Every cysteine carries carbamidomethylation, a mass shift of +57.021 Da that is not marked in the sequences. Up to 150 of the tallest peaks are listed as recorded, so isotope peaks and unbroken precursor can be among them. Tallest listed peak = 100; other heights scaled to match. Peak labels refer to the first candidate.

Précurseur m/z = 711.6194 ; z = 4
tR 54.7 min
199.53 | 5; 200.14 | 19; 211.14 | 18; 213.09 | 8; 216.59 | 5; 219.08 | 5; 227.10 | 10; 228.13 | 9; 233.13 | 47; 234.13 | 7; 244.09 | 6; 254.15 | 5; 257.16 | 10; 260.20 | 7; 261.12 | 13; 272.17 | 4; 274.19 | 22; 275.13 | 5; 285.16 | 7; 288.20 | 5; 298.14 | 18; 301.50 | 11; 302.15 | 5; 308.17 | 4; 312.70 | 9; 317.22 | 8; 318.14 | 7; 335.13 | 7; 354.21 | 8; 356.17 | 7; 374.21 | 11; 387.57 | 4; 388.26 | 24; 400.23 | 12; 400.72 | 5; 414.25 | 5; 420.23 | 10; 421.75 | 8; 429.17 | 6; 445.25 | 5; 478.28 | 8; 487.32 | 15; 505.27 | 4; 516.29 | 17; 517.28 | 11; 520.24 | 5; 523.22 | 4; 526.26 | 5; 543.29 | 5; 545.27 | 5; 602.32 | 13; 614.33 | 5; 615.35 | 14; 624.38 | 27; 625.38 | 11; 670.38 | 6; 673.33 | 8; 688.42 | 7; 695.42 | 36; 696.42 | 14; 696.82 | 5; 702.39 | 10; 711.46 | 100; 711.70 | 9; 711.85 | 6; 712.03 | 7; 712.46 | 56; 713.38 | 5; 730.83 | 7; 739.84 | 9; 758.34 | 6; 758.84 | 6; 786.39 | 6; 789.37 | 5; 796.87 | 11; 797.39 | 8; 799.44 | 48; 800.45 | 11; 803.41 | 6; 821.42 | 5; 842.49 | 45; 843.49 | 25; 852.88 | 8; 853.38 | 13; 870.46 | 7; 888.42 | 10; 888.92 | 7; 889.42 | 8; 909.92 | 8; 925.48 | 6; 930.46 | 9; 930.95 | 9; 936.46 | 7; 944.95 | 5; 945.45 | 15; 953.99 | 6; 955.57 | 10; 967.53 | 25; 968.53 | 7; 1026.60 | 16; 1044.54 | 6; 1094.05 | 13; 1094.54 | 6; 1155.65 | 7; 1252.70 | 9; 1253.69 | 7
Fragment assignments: {"260.20": "y2 +LK", "317.22": "y3 +G", "388.26": "y4 +A", "487.32": "y5 +V", "624.38": "y6 +H", "312.70": "y6(2+)", "695.42": "y7 +A", "842.49": "y8 +F", "421.75": "y8(2+)", "955.57": "y9 +L", "478.28": "y9(2+)", "1026.60": "y10 +A", "1155.65": "y11 +E", "1252.70": "y12 +P", "670.38": "y13(2+) +S", "211.14": "b2 +IP", "374.21": "b3 +Y", "545.27": "b6 +GGG", "944.95": "b19(2+)", "786.39": "b23(3+)", "517.28": "a6", "228.13": "int. GGI", "285.16": "int. GGGI", "298.14": "int. PEA", "308.17": "int. AHV", "318.14": "int. PYG", "335.13": "int. YGGG", "356.17": "int. FAH", "625.38": "y6 13C", "843.49": "y8 13C"}
Sequence: IPYGGGIGAVEHHSESPEALFAHVAGLK (0.99)
Modified residues: none
Molecular formula: C129H195N35O38
Monoisotopic mass: 2842.4402 Da
Backbone bonds with an ion: 15 of 27
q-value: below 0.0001
Protein: 3-methyl-2-oxobutanoate dehydrogenase (2-methylpropanoyl-transferring) (OGH68_18970, A0ABY6I8M9)
Protein positions: 119-146
Organism: Streptomyces peucetius
Precursor neutral mass: 2842.448 Da

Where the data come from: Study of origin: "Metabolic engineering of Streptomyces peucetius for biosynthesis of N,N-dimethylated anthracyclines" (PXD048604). The sample under study is from Streptomyces peucetius subsp. caesius. The protease used was trypsin. The instrument in this experiment was Q Exactive HF; ions were fragmented by HCD.